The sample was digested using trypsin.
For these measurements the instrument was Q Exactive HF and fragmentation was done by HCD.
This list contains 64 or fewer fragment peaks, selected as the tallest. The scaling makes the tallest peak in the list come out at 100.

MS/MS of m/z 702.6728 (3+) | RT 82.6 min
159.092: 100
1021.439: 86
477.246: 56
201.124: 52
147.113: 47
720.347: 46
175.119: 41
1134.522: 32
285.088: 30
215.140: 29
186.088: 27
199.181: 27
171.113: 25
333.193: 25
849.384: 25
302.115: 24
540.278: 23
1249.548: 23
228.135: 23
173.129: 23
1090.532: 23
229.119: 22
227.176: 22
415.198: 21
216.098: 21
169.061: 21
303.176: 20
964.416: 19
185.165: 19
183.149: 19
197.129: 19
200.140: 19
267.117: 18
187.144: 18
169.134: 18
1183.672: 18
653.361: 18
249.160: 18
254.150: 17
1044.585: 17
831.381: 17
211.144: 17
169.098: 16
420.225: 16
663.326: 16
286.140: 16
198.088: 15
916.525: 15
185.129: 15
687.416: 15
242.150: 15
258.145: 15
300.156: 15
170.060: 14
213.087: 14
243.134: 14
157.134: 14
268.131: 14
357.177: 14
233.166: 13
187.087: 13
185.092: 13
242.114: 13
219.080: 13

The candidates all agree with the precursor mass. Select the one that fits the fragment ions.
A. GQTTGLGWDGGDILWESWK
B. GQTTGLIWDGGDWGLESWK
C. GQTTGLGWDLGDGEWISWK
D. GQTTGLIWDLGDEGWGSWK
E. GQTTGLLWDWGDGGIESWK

Candidate D. Number of matched b and y ions: 4 for A, 6 for B, 4 for C, 12 for D and 6 for E.

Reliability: confident
Peak identities: y(1) (147.113) | Imm-W (159.092) | b(2)-NH3 (169.061) | b(2) (186.088) | internal-DLG (286.140) | y(2) (333.193) | internal-IWD (415.198) | y(3) (420.225) | y(4) (477.246) | b(6)-H2O (540.278) | b(7)-H2O (653.361) | y(5) (663.326) | y(6) (720.347) | y(7)-H2O (831.381) | y(7) (849.384) | y(8) (964.416) | y(9) (1021.439) | y(10) (1134.522) | y(11) (1249.548)